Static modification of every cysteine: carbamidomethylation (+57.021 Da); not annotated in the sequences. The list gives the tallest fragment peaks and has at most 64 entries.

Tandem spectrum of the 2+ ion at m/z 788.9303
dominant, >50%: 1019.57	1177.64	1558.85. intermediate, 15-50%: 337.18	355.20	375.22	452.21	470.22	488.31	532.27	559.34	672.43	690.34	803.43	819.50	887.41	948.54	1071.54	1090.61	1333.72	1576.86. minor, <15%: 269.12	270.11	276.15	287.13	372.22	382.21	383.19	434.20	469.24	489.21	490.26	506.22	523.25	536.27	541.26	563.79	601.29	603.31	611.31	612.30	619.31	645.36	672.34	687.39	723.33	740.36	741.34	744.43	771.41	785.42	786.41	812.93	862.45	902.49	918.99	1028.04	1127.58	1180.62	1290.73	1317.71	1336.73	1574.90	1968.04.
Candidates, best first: {"QGTISAAEFLALVEK": "secure"}
Molecular formula: C71H117N17O23 | Theoretical neutral mass: 1575.8508 Da | Error: -3.0 ppm | Intensity explained: 56% | Bonds covered: 11 of 14 | Source protein: EF-hand calcium-binding domain-containing protein 6 (Efcab6, Q6P1E8) | Organism: Mus musculus
Peak annotations: 269.12 b3-H2O | 270.11 b3-NH3 | 276.15 y2 | 287.13 b3 | 375.22 y3 | 382.21 b4-H2O | 383.19 b4-NH3 | 469.24 b5-H2O | 470.22 b5-NH3 | 488.31 y4 | 541.26 b6-NH3 | 559.34 y5 | 611.31 b7-H2O | 612.30 b7-NH3 | 672.43 y6 | 687.39 y13-H2O++ | 740.36 b8-H2O | 741.34 b8-NH3 | 819.50 y7 | 887.41 b9-H2O | 948.54 y8 | 1019.57 y9 | 1071.54 b11-H2O | 1090.61 y10 | 1177.64 y11 | 1290.73 y12 | 1576.86 p

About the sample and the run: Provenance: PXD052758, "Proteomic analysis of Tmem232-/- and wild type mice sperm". The sample was obtained from Mus musculus. The study asks how loss of the transmembrane protein TMEM232 causes immotile, malformed sperm and male infertility in mice. Sperm from caudal epididymides of three Tmem232 knockout and three wild-type adult mice were compared by TMT-labelled quantitative proteomics. Conditions of this sample: material: sperm from caudal epididymis; time: 8 weeks old; multiplexed genotypes: Tmem232 knockout and wild type. The digest was prepared with trypsin. The data come from timsTOF Pro. These are deconvoluted peaks, so an ion of higher charge, the precursor included, can appear at its 1+ m/z.